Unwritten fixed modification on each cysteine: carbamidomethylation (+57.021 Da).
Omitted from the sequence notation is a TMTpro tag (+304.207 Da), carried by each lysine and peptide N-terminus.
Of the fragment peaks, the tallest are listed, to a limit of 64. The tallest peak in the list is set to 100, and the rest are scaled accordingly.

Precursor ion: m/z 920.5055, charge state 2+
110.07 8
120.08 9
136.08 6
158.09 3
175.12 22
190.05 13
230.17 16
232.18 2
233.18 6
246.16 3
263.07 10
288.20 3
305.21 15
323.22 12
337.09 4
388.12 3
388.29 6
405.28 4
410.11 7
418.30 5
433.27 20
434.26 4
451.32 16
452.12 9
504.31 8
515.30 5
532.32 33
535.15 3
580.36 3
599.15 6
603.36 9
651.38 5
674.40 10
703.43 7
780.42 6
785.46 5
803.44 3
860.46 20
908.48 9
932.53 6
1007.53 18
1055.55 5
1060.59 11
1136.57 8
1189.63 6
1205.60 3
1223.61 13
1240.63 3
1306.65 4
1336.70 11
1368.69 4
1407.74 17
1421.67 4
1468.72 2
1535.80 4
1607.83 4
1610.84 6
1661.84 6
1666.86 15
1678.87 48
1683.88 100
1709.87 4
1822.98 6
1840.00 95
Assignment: QAFEQFGQQLLAR [99%]
Modified residues: only the fixed ones
Monoisotopic mass: 1838.9964 Da
Mass error: +0.0 ppm
Intensity explained: 38%
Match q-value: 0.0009
Species: Python bivittatus
Precursor neutral mass: 1838.996 Da
Order not shown by the fragments: G7-Q8
Matched peaks:
prec 1840.00
y(1) 175.12
b(1) 433.27
y(12) 1407.74
intact tag 305.21
b(8)-NH3 1223.61
y(11) 1336.70
y(9) 1060.59
b(5) 908.48
imm. F 120.08
b(2) 504.31
y(10) 1189.63
b(4) 780.42
y(8) 932.53
b(3) 651.38
y(7) 785.46
b(6) 1055.55
b(9) 1368.69
a(1) 405.28
y(1)-NH3 158.09
y(2) 246.16
b(8) 1240.63

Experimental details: This one is from Python bivittatus. Recorded for this sample: material: heart ventricle tissue; mixed: pooled feeding timepoints (TMT multiplex). Enzymatic digestion was performed using trypsin. Source instrument: Q Exactive HF-X. Where isotope peaks gave a fragment's charge, it was converted to its singly charged m/z.